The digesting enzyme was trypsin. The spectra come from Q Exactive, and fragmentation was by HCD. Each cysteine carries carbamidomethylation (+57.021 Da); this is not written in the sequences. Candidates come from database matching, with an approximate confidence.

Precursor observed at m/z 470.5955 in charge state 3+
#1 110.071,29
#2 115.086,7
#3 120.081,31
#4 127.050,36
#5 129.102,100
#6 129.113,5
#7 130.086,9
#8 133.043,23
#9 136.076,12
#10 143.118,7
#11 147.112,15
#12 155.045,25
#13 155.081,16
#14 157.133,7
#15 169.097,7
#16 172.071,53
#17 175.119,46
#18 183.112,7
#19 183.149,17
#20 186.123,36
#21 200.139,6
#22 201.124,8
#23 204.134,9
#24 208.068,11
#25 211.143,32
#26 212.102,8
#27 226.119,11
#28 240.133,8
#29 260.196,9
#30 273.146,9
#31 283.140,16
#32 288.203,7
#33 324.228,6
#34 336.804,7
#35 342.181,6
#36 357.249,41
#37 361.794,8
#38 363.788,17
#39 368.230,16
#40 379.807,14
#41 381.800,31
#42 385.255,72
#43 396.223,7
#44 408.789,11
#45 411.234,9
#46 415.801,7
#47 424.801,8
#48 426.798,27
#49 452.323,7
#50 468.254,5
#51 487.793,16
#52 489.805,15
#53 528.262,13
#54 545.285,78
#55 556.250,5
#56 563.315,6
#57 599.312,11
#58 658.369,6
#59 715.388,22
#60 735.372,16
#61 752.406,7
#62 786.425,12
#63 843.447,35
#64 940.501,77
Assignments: immonium R at 129.113, immonium C(cam) at 133.043, b2-NH3 at 155.045, int PG at 155.081, b2 at 172.071, y1 at 175.119, int PL-CO at 183.149, int GK at 186.123, int PL at 211.143, int PGA at 226.119, y4++ at 273.146, int PGAG at 283.140, y2 at 288.203, y3-NH3 at 368.230, y3 at 385.255, int PGAGI at 396.223, y4-NH3 at 528.262, y4 at 545.285, int PGAGIC at 556.250, y11++ at 563.315, y5 at 658.369, y6 at 715.388, b9-NH3 at 735.372, b9 at 752.406, y7 at 786.425, y8 at 843.447, y9 at 940.501
Candidate sequences: {"GNIGKPGAGICPLR": "99%"}
Calculated mass: 1408.7609 Da
Precursor mass error: +2.7 ppm
Share of listed intensity explained: 54%
Backbone bonds with an ion: 11 of 13